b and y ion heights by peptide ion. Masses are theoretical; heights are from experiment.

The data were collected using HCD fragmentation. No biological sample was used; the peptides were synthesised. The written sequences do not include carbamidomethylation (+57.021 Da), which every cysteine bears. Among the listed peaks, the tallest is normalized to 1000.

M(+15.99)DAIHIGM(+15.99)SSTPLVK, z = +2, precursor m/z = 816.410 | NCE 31
147.11 | 450 = y1
246.18 | 500 = y2
263.07 | 480 = b2
334.11 | 840 = b3
359.27 | 50 = y3
447.19 | 220 = b4
456.32 | 1000 = y4
494.71 | 80 = b9++
557.37 | 70 = y5
584.25 | 790 = b5
593.32 | 610 = y11++
644.40 | 80 = y6
649.86 | 90 = y12++
685.38 | 190 = y13++
693.82 | 150 = b13++
697.33 | 410 = b6
731.43 | 140 = y7
742.89 | 60 = y14++
743.36 | 50 = b14++
754.36 | 100 = b7
878.47 | 50 = y8
901.39 | 90 = b8
935.49 | 810 = y9
988.42 | 60 = b9
1048.57 | 400 = y10
1075.45 | 50 = b10
1176.50 | 320 = b11
1185.63 | 440 = y11
1298.71 | 50 = y12
1386.64 | 160 = b13
1485.71 | 70 = b14

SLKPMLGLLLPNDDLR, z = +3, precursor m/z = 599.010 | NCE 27
201.12 | 20 = b2
288.20 | 80 = y2
365.18 | 340 = y6++
403.23 | 10 = y3
420.75 | 90 = b8++
421.72 | 80 = y7++
477.30 | 70 = b9++
518.26 | 10 = y4
632.30 | 40 = y5
670.40 | 10 = b6
727.42 | 100 = b7
729.35 | 1000 = y6
840.50 | 270 = b8
842.44 | 110 = y7
953.59 | 250 = b9
955.52 | 20 = y8
1066.67 | 50 = b10

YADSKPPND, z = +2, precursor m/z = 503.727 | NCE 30
134.04 | 20 = y1
235.11 | 380 = b2
345.14 | 30 = y3
350.13 | 70 = b3
442.19 | 1000 = y4
570.29 | 90 = y5
657.32 | 200 = y6
772.35 | 670 = y7
843.38 | 300 = y8

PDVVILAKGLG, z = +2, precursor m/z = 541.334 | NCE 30
189.12 | 50 = y2
213.09 | 960 = b2
246.14 | 20 = y3
312.16 | 1000 = b3
374.24 | 290 = y4
411.22 | 470 = b4
445.28 | 310 = y5
447.28 | 70 = b9++
503.82 | 30 = b10++
524.31 | 180 = b5
558.36 | 360 = y6
637.39 | 80 = b6
671.45 | 530 = y7
708.43 | 60 = b7
770.51 | 290 = y8
836.52 | 10 = b8
869.58 | 130 = y9
893.55 | 40 = b9
984.61 | 100 = y10

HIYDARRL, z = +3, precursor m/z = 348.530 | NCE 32
132.10 | 20 = y1
251.15 | 220 = b2
258.17 | 1000 = y4++
288.20 | 60 = y2
315.69 | 30 = y5++
397.22 | 410 = y6++
414.21 | 30 = b3
453.76 | 200 = y7++
529.24 | 80 = b4

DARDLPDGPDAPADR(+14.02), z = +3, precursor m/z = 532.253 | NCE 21
189.13 | 30 = y1
236.63 | 280 = y4++
272.15 | 60 = y5++
334.67 | 50 = b6++
375.20 | 60 = y3
378.19 | 430 = y7++
392.19 | 20 = b7++
406.70 | 200 = y8++
420.70 | 70 = b8++
469.22 | 30 = b9++
472.25 | 1000 = y4
512.74 | 140 = y10++
526.74 | 260 = b10++
543.29 | 150 = y5
562.25 | 300 = b11++
571.28 | 410 = b5
658.32 | 150 = y6
755.37 | 60 = y7
783.36 | 160 = b7
812.39 | 30 = y8
840.38 | 300 = b8
927.42 | 30 = y9
1052.46 | 50 = b10
1123.50 | 60 = b11

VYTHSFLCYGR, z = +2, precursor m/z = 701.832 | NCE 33
175.12 | 90 = y1
232.14 | 50 = y2
263.14 | 180 = b2
364.19 | 30 = b3
395.20 | 60 = y3
501.25 | 50 = b4
520.24 | 500 = y8++
555.23 | 140 = y4
570.77 | 270 = y9++
588.28 | 50 = b5
652.30 | 130 = y10++
668.32 | 180 = y5
735.35 | 20 = b6
815.39 | 380 = y6
848.43 | 20 = b7
902.42 | 1000 = y7
1008.46 | 20 = b8
1039.48 | 320 = y8
1140.53 | 260 = y9
1303.59 | 20 = y10

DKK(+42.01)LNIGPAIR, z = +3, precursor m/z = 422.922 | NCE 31
175.12 | 170 = y1
228.65 | 250 = y4++
257.16 | 40 = y5++
288.20 | 80 = y2
321.18 | 40 = b5++
359.24 | 260 = y3
377.73 | 30 = b6++
414.23 | 130 = b3
456.29 | 1000 = y4
513.31 | 810 = y5
527.32 | 140 = b4
626.40 | 90 = y6
641.36 | 190 = b5
740.44 | 20 = y7

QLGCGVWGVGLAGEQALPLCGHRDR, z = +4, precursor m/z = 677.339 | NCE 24
175.12 | 40 = y1
242.15 | 40 = b2
505.75 | 80 = y8++
527.26 | 60 = y14+++
562.29 | 100 = y9++
564.96 | 40 = y15+++
583.97 | 60 = y16+++
597.81 | 160 = y10++
615.29 | 120 = b6
616.99 | 20 = y17+++
661.84 | 180 = y11++
698.02 | 80 = y19+++
726.36 | 120 = y12++
754.87 | 1000 = y13++
790.39 | 560 = y14++
801.37 | 40 = b7
846.93 | 120 = y15++
858.39 | 160 = b8
875.44 | 480 = y16++
924.98 | 40 = y17++
953.49 | 80 = y18++
957.46 | 60 = b9
1014.48 | 160 = b10
1127.57 | 20 = b11

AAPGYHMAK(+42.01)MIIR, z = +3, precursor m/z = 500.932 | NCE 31
143.08 | 213 = b2
175.12 | 146 = y1
288.20 | 124 = y2
351.72 | 56 = y5++
401.29 | 225 = y3
452.76 | 56 = y7++
521.29 | 494 = y8++
532.33 | 449 = y4
602.82 | 101 = y9++
631.33 | 528 = y10++
679.86 | 1000 = y11++
702.43 | 371 = y5
773.47 | 494 = y6
904.51 | 438 = y7
1041.57 | 112 = y8

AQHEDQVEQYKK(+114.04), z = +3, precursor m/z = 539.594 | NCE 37
261.16 | 260 = y1
291.12 | 110 = b5++
337.16 | 250 = b3
355.15 | 60 = b6++
389.25 | 380 = y2
466.20 | 150 = b4
552.31 | 250 = y3
581.23 | 420 = b5
680.37 | 80 = y4
709.29 | 1000 = b6
808.36 | 250 = b7
809.42 | 220 = y5
908.48 | 40 = y6
937.40 | 80 = b8

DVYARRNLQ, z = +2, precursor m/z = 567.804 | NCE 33
215.10 | 130 = b2
343.71 | 10 = y5++
378.17 | 70 = b3
379.23 | 30 = y6++
460.76 | 90 = y7++
510.29 | 1000 = y8++
530.30 | 110 = y4
605.30 | 50 = b5
757.44 | 10 = y6

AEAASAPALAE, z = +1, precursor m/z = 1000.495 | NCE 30
148.06 | 40 = y1
201.09 | 80 = b2
219.10 | 40 = y2
272.12 | 190 = b3
332.18 | 120 = y3
343.16 | 110 = b4
430.19 | 110 = b5
500.27 | 1000 = y5
501.23 | 120 = b6
571.31 | 100 = y6
598.28 | 40 = b7
782.40 | 70 = b9